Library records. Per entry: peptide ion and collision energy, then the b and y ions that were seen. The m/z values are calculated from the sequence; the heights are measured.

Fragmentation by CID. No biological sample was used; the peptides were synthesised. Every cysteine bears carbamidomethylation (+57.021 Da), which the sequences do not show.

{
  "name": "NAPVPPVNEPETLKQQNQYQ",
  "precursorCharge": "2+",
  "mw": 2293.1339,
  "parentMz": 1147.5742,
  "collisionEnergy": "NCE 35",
  "peak_list": {"675.382": [1, "b7"],"789.425": [1, "b8"],"918.468": [3, "b9"],"936.453": [4, "y7"],"956.974": [100, "y16^2+"],"993.008": [14, "b18^2+"],"1049.537": [1, "y8"],"1055.034": [28, "y18^2+"],"1074.540": [5, "b19^2+"],"1090.553": [7, "y19^2+"],"1358.695": [1, "b13"],"1376.680": [7, "y11"],"1505.723": [1, "y12"],"1619.766": [2, "y13"],"1742.907": [1, "b16"],"1912.940": [5, "y16"],"1985.009": [2, "b18"]}
}

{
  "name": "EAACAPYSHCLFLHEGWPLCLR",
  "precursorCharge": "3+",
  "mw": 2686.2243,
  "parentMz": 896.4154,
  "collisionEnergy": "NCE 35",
  "peak_list": {"272.124": [1, "b3"],"422.729": [1, "y6^2+"],"432.155": [2, "b4"],"448.234": [2, "y3"],"494.203": [1, "b9^2+"],"503.192": [3, "b5"],"515.761": [3, "y8^2+"],"561.318": [2, "y4"],"584.290": [9, "y9^2+"],"600.245": [2, "b6"],"630.760": [2, "b11^2+"],"640.832": [6, "y10^2+"],"658.370": [25, "y5"],"704.295": [3, "b12^2+"],"714.366": [4, "y11^2+"],"760.837": [5, "b13^2+"],"763.308": [3, "b7"],"770.908": [3, "y12^2+"],"829.366": [24, "b14^2+"],"844.450": [8, "y6"],"850.340": [6, "b8"],"850.924": [5, "y13^2+"],"901.471": [8, "y7"],"919.453": [5, "y14^2+"],"922.398": [6, "b16^2+"],"962.969": [6, "y15^2+"],"987.399": [2, "b9"],"1015.438": [4, "b17^2+"],"1030.514": [11, "y8"],"1044.501": [6, "y16^2+"],"1093.027": [100, "y17^2+"],"1120.506": [2, "b19^2+"],"1128.546": [28, "y18^2+"],"1147.430": [3, "b10"],"1167.573": [7, "y9"],"1200.522": [3, "b20^2+"],"1208.561": [14, "y19^2+"],"1244.080": [3, "y20^2+"],"1257.064": [4, "b21^2+"],"1260.514": [3, "b11"],"1279.598": [6, "y21^2+"],"1280.657": [4, "y10"],"1407.582": [3, "b12"],"1427.725": [1, "y11"],"1520.666": [3, "b13"]}
}

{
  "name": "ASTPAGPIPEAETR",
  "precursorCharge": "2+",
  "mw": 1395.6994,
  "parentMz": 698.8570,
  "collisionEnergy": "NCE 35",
  "peak_list": {"276.167": [3, "y2"],"428.214": [2, "b5"],"476.246": [3, "y4"],"485.235": [5, "b6"],"569.299": [100, "y11^2+"],"605.289": [1, "y5"],"619.822": [20, "y12^2+"],"663.338": [2, "y13^2+"],"912.479": [15, "y8"],"921.468": [1, "b10"],"969.500": [11, "y9"],"1040.537": [2, "y10"],"1121.547": [1, "b12"],"1137.590": [6, "y11"]}
}

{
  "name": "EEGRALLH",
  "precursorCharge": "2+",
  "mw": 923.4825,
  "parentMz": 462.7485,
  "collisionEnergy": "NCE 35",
  "peak_list": {"156.077": [62, "y1"],"269.161": [12, "y2"],"333.706": [46, "y6^2+"],"398.227": [25, "y7^2+"],"656.336": [17, "b6"],"666.405": [8, "y6"],"769.420": [100, "b7"]}
}

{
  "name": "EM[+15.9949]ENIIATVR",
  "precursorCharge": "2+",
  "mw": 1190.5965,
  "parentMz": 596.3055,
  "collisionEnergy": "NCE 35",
  "peak_list": {"175.119": [4, "y1"],"274.187": [14, "y2"],"277.085": [2, "b2"],"375.235": [41, "y3"],"446.272": [100, "y4"],"458.267": [2, "y8^2+"],"531.784": [2, "y9^2+"],"559.356": [98, "y5"],"633.255": [6, "b5"],"672.440": [12, "y6"],"746.339": [5, "b6"],"786.483": [9, "y7"],"817.376": [2, "b7"],"915.526": [12, "y8"],"918.424": [2, "b8"]}
}

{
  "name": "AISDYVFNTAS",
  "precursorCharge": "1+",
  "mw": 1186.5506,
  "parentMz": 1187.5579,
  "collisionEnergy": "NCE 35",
  "peak_list": {"539.246": [5, "y5"],"550.251": [2, "b5"],"638.314": [5, "y6"],"649.319": [14, "b6"],"796.388": [31, "b7"],"801.378": [4, "y7"],"910.430": [21, "b8"],"916.405": [3, "y8"],"1003.437": [6, "y9"],"1011.478": [57, "b9"],"1082.515": [100, "b10"],"1116.521": [2, "y10"]}
}